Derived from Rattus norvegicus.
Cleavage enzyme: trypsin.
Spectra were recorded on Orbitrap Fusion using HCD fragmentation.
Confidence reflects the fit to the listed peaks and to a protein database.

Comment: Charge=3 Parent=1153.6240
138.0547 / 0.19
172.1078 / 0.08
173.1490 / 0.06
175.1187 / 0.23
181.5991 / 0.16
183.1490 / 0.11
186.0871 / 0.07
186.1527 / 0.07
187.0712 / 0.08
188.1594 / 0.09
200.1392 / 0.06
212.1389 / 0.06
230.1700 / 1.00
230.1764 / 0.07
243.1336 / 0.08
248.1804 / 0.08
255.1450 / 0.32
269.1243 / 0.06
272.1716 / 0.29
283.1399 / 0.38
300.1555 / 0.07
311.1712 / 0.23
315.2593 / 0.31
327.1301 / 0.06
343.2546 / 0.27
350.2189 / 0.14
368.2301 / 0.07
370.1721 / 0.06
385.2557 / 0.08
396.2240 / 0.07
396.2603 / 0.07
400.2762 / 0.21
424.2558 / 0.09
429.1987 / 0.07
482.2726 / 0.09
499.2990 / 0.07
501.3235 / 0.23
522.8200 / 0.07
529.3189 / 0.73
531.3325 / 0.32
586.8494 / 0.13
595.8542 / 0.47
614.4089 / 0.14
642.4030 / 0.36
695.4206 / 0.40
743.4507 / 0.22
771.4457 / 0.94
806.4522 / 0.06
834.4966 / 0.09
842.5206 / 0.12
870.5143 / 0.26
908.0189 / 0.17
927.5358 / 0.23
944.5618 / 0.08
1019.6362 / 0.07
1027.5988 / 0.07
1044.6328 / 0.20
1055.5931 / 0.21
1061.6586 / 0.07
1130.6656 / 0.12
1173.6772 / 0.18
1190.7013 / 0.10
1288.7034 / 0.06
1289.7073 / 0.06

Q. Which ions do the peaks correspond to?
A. 230.1700 -> tag ion; 771.4457 -> b5; 529.3189 -> b3; 595.8542 -> y10++; 695.4206 -> y6; 283.1399 -> internal PGQ; 642.4030 -> b4; 255.1450 -> y2-NH3; 531.3325 -> y9++; 315.2593 -> a1; 272.1716 -> y2; 343.2546 -> b1; 870.5143 -> b6; 501.3235 -> a3; 175.1187 -> y1; 311.1712 -> internal PVN; 927.5358 -> b7; 743.4507 -> a5; 1055.5931 -> b8; 400.2762 -> b2; 1044.6328 -> y9-NH3; 1173.6772 -> y10-NH3; 614.4089 -> a4; 586.8494 -> y10-H2O++; 842.5206 -> a6; 1190.7013 -> y10; 424.2558 -> internal PVNI; 482.2726 -> y4-NH3; 834.4966 -> y7-NH3; 187.0712 -> internal GE; 243.1336 -> internal EL; 385.2557 -> y3; 300.1555 -> internal GEL; 1027.5988 -> a8; 1061.6586 -> y9; 499.2990 -> y4; 368.2301 -> y3-NH3; 396.2240 -> internal PGQI; 186.0871 -> internal GQ; 522.8200 -> y9-NH3++; 429.1987 -> internal GELE; 1289.7073 -> y11-NH3 isotope; 370.1721 -> internal SPGQ; 1288.7034 -> y11-NH3

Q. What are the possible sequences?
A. (tmt)-IGELEVGQM(ox)ENISPGQIIDEPIRPVNIPR (confidence 99%)